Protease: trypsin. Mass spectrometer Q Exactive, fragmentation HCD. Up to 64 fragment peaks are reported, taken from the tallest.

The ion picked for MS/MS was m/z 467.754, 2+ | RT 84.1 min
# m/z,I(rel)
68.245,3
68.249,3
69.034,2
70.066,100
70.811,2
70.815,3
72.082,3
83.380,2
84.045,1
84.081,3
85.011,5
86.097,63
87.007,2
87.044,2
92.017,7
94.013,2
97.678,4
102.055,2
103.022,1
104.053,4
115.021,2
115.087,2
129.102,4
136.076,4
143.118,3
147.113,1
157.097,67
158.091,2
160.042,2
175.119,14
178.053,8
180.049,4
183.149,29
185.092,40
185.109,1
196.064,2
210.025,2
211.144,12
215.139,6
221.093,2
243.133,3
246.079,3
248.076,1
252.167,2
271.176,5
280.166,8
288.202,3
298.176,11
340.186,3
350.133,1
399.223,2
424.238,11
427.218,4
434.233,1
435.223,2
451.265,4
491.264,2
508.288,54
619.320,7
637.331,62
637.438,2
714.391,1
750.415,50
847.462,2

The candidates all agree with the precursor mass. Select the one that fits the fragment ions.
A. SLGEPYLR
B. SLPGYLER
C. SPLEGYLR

Answer: C, SPLEGYLR.

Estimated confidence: secure, 99%
Fragment assignments:
- Imm-P, 70.07
- Imm-E-18, 84.05
- Imm-L/I, 86.10
- Imm-E, 102.06
- Imm-Y, 136.08
- a2, 157.10
- y1-17, 158.09
- y1, 175.12
- internal PL-28, 183.15
- b2, 185.09
- internal PL, 211.14
- internal LE-28, 215.14
- internal GY, 221.09
- internal LE, 243.13
- y2-17, 271.18
- b3-18, 280.17
- y2, 288.20
- b3, 298.18
- internal PLE, 340.19
- internal EGY, 350.13
- a4, 399.22
- y7^2, 424.24
- b4, 427.22
- y3, 451.27
- y4-17, 491.26
- y4, 508.29
- y5-18, 619.32
- y5, 637.33
- y6, 750.42
- y7, 847.46